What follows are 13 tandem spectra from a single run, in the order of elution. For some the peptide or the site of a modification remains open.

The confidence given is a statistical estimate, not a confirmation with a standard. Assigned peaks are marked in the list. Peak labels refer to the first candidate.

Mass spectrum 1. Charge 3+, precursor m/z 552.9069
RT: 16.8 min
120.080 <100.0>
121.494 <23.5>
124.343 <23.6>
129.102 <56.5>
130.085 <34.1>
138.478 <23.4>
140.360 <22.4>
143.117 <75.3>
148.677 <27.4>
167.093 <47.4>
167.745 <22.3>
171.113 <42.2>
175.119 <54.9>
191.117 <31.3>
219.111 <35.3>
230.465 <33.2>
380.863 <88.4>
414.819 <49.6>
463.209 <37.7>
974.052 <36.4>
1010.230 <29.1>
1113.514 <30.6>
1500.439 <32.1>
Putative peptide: unidentified

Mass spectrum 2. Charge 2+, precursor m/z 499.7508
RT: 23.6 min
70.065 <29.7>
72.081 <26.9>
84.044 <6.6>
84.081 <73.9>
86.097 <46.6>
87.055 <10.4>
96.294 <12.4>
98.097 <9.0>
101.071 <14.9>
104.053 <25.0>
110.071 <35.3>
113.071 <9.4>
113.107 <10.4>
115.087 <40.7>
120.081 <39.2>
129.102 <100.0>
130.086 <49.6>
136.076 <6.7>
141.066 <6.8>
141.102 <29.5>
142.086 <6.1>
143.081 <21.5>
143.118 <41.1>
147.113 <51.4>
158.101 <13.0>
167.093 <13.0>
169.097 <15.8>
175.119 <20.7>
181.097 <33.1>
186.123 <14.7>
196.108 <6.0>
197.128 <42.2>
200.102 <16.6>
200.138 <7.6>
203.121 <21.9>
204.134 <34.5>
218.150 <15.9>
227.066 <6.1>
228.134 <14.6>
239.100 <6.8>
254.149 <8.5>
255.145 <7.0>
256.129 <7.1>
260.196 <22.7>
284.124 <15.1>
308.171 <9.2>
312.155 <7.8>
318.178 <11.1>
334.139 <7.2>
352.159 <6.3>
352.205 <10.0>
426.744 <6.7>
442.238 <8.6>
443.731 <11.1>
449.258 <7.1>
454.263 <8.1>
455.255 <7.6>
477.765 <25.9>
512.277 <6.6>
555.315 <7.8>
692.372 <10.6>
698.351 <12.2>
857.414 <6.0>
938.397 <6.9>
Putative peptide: not identified

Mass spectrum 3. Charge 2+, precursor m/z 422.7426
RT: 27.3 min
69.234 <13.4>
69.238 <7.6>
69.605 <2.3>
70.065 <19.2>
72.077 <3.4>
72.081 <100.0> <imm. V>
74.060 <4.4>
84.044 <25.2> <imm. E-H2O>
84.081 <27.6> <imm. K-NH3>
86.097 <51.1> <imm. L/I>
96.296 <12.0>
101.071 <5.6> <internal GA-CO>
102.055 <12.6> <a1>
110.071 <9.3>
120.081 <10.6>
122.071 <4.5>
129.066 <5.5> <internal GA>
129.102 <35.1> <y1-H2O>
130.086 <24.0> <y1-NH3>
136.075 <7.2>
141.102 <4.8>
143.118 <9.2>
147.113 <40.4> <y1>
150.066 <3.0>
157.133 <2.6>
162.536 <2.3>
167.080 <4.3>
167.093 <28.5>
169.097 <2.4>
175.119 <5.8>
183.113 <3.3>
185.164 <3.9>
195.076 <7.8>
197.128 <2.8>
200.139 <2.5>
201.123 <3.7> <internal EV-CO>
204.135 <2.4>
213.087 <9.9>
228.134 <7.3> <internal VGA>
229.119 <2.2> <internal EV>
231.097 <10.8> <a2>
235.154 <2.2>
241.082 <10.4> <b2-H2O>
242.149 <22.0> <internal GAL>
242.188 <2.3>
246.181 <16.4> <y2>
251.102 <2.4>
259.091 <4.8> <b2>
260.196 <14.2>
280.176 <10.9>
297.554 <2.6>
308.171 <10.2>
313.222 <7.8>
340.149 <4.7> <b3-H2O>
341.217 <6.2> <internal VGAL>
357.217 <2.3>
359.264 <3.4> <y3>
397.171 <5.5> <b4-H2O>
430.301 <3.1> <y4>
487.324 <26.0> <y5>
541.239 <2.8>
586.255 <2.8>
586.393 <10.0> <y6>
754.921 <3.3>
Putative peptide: EEVGALVK - high
Explained intensity: 65%
Protein: Holliday junction branch migration complex subunit RuvA (ruvA, P0A811)
Protein positions: 105-112

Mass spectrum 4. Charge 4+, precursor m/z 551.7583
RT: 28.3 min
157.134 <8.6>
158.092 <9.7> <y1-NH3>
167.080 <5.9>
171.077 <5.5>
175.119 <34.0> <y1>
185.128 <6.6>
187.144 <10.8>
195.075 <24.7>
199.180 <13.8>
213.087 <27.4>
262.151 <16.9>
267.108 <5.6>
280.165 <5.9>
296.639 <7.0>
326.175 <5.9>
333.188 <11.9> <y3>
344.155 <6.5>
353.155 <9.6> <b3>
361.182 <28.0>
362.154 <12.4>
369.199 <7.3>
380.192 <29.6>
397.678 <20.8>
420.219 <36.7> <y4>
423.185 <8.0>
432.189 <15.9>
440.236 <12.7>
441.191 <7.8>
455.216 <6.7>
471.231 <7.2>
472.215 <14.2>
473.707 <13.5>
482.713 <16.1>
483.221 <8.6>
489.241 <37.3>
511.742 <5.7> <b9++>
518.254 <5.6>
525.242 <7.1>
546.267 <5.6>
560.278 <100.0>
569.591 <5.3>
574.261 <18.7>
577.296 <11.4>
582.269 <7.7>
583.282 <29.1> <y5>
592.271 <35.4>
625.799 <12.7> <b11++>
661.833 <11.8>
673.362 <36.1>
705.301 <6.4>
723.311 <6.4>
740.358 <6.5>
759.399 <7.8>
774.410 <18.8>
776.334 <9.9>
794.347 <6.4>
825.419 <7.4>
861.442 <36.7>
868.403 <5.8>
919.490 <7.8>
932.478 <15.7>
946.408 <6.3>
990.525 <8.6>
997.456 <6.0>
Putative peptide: NTHFQTVHGLDADGQYSSAR - fairly high
Explained intensity: 16%
Protein: D-alanyl-D-alanine carboxypeptidase DacA (dacA, P0AEB4)
Protein positions: 173-192

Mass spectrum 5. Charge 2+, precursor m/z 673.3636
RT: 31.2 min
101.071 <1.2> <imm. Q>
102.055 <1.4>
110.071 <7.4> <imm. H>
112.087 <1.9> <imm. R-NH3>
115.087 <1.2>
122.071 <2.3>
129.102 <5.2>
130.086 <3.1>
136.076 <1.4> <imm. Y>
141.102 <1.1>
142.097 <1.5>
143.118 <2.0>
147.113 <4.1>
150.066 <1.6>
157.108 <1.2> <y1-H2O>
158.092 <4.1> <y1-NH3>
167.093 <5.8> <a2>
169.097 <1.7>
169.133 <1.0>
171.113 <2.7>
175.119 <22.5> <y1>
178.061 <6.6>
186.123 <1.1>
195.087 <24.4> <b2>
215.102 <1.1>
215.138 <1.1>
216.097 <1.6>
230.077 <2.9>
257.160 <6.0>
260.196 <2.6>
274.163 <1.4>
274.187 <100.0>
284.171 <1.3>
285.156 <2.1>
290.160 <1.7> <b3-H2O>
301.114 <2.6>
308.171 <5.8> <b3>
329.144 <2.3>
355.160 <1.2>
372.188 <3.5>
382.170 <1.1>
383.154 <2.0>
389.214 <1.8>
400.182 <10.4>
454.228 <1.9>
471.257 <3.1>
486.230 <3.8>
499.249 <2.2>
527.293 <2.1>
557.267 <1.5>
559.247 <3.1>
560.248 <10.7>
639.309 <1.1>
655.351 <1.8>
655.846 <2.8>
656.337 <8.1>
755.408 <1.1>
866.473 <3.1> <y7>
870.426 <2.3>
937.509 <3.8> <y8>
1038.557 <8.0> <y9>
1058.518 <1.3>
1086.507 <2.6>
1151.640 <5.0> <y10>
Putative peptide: GHLTASTVIQYR - fairly high
Explained intensity: 30%
Protein: 2-dehydro-3-deoxygluconokinase (kdgK, P37647)
Protein positions: 287-298

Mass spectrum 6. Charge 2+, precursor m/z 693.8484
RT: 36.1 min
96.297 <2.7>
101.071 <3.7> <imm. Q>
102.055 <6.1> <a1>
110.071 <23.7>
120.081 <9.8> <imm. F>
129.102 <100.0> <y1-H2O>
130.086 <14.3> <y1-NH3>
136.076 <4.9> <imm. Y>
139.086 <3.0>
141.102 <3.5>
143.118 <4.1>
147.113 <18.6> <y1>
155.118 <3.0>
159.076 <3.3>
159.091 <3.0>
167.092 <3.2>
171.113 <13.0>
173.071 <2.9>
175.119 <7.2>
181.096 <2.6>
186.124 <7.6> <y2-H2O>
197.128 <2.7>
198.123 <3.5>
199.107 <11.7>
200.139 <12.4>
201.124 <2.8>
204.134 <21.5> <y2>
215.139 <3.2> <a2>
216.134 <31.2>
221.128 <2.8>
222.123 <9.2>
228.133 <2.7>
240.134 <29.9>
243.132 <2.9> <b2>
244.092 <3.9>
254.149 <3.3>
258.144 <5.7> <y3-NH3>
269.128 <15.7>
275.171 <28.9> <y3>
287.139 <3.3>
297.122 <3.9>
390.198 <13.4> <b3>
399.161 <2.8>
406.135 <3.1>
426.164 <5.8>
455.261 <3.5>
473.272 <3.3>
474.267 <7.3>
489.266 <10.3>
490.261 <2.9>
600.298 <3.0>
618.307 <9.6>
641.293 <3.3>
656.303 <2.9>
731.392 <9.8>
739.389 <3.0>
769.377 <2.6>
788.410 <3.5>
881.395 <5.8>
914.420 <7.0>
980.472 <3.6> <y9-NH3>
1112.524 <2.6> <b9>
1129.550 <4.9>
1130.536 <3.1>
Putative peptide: ELFDTYSKQAGK - low

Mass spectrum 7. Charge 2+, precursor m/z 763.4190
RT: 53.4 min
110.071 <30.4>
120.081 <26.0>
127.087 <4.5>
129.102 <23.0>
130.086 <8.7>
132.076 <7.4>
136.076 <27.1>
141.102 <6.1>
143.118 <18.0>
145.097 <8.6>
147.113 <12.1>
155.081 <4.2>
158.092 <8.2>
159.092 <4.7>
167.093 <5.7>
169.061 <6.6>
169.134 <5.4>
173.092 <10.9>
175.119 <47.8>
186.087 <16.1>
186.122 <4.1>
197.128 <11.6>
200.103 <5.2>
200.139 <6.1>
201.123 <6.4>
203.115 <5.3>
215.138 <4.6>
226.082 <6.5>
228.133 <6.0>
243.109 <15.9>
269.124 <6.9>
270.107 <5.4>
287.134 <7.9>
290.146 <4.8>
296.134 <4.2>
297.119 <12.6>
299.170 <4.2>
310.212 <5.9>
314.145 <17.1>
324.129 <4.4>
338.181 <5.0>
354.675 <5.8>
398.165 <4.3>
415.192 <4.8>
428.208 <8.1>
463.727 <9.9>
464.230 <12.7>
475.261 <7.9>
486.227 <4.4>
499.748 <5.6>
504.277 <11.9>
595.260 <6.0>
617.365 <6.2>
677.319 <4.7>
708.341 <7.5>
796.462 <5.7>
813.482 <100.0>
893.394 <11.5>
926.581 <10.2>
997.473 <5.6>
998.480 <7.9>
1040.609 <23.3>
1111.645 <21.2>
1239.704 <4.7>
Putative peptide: no reliable match

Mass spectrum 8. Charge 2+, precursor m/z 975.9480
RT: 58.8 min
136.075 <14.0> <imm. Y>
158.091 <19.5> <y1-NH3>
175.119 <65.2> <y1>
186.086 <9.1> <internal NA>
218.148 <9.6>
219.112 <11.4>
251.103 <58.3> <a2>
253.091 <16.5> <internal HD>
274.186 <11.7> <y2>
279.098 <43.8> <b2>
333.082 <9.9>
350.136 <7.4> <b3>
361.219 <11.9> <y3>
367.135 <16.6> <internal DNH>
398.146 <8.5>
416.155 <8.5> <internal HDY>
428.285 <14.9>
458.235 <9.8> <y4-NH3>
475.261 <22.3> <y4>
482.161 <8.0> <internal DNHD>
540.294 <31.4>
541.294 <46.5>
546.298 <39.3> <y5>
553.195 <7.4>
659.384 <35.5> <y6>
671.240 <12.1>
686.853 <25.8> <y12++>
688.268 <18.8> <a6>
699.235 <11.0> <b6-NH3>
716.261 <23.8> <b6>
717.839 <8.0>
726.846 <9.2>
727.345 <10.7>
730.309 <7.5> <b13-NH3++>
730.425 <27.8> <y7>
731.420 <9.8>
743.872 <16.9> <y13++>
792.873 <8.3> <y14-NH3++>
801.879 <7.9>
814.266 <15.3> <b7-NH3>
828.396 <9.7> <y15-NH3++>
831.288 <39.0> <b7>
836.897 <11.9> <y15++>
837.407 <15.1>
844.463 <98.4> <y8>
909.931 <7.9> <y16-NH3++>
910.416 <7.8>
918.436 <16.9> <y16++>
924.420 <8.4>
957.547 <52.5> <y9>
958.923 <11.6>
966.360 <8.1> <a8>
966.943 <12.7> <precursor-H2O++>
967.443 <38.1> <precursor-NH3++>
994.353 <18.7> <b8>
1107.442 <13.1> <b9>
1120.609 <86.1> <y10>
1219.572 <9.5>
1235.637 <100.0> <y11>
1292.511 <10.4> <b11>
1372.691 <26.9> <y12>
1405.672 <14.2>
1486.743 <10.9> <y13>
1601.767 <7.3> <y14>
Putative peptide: DYADNHDYINALANSVR - high
Explained intensity: 81%
Protein: Ferrochelatase (hemH, Q8XD39)
Protein positions: 161-177

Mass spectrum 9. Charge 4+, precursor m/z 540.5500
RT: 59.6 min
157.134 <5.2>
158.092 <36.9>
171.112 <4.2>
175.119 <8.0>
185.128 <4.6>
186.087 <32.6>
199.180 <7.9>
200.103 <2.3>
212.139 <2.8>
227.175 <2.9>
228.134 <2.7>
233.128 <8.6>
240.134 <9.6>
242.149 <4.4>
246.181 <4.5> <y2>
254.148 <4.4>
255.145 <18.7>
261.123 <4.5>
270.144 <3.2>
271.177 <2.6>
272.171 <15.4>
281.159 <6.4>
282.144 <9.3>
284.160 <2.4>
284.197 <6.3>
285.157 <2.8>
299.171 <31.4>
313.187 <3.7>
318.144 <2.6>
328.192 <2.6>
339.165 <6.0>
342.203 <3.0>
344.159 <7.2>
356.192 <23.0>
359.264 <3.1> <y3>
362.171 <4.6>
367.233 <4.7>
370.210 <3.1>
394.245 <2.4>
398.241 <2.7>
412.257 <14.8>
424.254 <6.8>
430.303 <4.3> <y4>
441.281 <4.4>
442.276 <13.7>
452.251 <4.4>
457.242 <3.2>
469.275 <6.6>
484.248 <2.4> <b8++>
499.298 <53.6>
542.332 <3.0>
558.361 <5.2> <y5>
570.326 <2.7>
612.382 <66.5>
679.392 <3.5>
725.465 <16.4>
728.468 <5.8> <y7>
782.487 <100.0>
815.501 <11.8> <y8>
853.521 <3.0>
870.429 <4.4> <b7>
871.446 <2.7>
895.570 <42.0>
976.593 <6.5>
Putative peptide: KKYDFSTPYTISGIQALVK - fairly high
Explained intensity: 6%
Protein: L-cystine-binding protein TcyJ (tcyJ, P0AEM9)
Protein positions: 116-134

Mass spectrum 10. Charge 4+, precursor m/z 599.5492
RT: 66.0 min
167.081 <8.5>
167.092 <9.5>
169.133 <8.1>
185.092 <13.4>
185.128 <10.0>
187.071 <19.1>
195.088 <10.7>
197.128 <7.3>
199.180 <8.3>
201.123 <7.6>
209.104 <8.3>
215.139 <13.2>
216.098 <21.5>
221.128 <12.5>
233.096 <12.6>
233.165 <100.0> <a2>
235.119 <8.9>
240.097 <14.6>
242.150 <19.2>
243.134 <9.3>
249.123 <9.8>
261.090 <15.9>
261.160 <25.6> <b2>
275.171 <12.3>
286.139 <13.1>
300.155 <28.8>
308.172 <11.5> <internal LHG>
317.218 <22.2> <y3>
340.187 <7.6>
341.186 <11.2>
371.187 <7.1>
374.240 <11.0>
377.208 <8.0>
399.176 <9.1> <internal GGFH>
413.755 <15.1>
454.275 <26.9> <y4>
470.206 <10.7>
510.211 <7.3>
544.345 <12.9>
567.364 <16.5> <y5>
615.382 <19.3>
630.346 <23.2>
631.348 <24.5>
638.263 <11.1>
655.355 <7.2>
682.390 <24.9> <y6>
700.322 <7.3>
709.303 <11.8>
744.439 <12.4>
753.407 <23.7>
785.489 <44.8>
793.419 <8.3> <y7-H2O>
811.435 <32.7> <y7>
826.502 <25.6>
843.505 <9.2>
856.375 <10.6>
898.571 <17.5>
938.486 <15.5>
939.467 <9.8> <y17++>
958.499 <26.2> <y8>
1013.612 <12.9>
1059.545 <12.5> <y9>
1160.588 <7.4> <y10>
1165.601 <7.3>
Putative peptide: FLEQGGFHAFTTTFEDLHGLK - high
Explained intensity: 33%
Protein: L-arabinose isomerase (araA, P58538)
Protein positions: 266-286
Likely interfering peptide: GEILGIAGLVGAK, charge 2, m/z 599.37; its peaks: 187.071 (b2); 275.171 (y3); 300.155 (b3); 374.240 (y4); 544.345 (y6); 615.382 (y7); 785.489 (y9); 898.571 (y10)

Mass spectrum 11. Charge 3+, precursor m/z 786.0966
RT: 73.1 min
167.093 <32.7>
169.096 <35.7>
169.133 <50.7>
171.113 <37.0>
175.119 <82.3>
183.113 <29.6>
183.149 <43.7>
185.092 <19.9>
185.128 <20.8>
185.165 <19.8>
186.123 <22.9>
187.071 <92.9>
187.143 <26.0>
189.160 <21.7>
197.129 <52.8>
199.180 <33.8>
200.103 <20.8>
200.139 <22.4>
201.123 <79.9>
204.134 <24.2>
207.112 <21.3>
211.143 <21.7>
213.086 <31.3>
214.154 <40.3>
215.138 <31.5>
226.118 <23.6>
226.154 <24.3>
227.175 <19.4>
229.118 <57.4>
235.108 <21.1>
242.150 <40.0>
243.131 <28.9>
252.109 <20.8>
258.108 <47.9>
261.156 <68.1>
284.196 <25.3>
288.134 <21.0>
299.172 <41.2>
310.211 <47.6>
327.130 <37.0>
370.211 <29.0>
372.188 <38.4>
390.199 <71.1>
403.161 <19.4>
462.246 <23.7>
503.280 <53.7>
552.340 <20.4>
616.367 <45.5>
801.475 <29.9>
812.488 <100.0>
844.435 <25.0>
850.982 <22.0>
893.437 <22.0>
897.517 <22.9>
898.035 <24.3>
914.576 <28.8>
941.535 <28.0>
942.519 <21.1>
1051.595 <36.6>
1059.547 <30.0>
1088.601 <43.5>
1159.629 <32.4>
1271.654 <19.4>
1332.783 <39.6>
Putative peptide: no peptide assigned

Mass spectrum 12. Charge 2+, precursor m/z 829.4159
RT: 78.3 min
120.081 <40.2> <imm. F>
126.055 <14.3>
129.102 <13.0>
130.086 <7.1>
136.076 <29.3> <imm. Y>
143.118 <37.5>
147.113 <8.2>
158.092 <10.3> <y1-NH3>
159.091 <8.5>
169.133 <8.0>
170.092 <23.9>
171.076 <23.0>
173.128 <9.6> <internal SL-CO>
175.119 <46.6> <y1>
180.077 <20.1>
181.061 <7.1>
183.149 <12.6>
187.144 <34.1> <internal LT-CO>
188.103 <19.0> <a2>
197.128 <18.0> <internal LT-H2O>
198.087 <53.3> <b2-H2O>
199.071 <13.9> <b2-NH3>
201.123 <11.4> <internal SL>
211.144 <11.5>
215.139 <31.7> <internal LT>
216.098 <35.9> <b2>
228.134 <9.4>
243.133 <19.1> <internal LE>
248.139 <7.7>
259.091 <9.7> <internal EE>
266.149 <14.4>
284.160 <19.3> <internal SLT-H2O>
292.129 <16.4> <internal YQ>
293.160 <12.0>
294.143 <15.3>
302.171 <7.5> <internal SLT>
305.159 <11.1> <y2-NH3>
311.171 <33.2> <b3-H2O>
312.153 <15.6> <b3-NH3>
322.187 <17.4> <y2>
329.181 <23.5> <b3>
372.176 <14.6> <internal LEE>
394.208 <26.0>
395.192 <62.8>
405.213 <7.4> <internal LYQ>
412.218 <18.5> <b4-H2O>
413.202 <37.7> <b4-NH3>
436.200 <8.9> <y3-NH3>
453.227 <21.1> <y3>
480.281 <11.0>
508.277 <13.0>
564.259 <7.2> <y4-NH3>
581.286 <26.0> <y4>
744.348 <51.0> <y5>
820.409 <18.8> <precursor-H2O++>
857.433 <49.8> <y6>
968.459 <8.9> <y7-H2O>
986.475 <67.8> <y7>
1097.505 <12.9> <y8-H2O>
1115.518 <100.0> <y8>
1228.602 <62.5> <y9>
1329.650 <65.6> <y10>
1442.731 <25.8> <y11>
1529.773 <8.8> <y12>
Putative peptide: QSLTLEELYQMFR - high
Explained intensity: 76%
Protein: PEP-dependent dihydroxyacetone kinase, ADP-binding subunit DhaL (dhaL, P76014)
Protein positions: 99-111

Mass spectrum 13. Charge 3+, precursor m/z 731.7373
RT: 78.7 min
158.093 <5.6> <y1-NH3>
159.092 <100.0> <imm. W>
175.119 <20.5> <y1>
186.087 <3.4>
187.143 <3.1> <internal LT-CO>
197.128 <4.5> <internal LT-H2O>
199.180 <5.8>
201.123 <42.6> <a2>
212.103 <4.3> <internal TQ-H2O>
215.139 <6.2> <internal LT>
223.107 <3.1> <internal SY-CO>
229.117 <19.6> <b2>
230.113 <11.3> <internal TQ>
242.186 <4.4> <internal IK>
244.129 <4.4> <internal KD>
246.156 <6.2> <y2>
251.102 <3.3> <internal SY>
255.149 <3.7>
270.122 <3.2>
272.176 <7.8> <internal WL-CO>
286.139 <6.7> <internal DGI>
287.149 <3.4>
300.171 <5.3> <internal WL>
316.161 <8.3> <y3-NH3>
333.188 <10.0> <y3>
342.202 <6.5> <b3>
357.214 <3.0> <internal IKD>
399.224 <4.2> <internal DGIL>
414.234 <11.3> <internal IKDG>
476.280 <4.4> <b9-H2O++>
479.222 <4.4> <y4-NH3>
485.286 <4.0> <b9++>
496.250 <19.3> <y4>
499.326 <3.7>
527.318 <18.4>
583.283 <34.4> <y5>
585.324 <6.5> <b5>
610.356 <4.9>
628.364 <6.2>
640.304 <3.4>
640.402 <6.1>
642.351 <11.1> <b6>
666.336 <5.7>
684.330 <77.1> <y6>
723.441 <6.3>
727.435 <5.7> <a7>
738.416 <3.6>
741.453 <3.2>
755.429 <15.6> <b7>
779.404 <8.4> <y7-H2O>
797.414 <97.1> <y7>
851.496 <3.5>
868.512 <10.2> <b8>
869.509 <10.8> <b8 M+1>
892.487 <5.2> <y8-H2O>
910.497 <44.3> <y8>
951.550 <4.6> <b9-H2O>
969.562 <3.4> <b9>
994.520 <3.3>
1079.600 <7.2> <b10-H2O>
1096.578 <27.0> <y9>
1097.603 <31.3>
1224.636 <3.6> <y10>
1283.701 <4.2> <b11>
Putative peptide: DIIKDGILTQWLLTSYSAR - high
Explained intensity: 86%
Protein: Metalloprotease PmbA (pmbA, P0AFK1)
Protein positions: 317-335

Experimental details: The sample analysed here came from Escherichia coli. Proteolysis was carried out with trypsin. Instrument used: Q Exactive. Fragmentation used: HCD.